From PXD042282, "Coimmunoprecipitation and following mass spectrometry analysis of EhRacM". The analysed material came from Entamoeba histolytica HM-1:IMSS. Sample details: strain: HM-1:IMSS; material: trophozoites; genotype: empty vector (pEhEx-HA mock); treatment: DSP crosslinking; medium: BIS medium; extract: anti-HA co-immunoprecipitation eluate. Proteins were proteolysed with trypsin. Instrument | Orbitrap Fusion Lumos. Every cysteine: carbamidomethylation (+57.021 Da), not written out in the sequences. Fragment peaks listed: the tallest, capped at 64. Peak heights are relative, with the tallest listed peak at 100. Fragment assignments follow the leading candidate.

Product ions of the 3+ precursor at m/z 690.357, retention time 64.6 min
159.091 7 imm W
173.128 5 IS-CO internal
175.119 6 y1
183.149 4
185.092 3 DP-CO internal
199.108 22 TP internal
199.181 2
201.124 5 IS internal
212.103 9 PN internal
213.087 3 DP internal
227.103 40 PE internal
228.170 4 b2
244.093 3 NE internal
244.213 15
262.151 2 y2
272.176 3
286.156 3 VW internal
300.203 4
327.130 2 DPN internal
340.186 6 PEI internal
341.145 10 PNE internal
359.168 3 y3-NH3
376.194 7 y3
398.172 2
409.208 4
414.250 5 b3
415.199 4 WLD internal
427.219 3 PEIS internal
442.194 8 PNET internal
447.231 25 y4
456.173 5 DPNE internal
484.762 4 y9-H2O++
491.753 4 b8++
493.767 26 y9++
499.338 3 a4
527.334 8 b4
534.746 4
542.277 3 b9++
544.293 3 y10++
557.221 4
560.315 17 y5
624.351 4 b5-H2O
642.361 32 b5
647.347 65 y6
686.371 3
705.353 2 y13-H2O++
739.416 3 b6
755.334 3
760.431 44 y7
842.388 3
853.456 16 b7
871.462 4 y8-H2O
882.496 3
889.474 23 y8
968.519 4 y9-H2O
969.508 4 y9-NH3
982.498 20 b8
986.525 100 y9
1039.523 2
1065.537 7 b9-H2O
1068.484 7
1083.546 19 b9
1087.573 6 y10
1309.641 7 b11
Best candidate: KVWLDPNETPEISLANSR
How sure: fairly confident
Modified residues: none
Matched intensity: 91%
Backbone bonds with an ion: 16 of 17
Residues the ladder does not order: K1-V2